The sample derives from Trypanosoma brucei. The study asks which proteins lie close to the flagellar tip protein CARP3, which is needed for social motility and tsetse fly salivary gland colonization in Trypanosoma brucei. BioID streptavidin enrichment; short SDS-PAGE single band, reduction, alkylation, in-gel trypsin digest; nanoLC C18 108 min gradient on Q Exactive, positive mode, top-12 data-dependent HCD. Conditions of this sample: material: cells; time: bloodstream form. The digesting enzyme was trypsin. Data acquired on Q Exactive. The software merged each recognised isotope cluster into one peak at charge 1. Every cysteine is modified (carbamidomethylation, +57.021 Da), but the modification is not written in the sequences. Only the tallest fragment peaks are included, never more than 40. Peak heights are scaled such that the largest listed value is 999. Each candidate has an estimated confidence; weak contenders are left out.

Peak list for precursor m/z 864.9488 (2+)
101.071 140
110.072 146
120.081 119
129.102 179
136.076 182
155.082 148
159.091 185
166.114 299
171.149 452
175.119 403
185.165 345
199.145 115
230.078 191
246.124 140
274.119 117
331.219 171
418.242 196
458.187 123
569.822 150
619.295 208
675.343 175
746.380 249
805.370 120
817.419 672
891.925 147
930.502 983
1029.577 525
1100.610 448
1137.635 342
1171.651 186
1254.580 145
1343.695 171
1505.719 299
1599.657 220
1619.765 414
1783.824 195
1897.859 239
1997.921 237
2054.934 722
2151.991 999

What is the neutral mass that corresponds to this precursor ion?
First m/z − 1.00728, then × 2: 1727.883 Da.

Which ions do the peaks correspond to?
y1 +R = 175.119, y4 +ATA = 418.242, y7 +AAD = 675.343, y8 +A = 746.380, y9 +A = 817.419, y10 +I = 930.502, y11 +V = 1029.577, y12 +A = 1100.610, y13 +A = 1171.651, y15 +GD = 1343.695, Imm-Q = 101.071

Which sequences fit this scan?
LGSQGDAAVIAAAADATAR - 0.99

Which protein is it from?
Uncharacterized protein (Tb05.26C7.190, Q57X47), residues 577 to 595.

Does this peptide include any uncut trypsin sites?
Missed cleavages: none.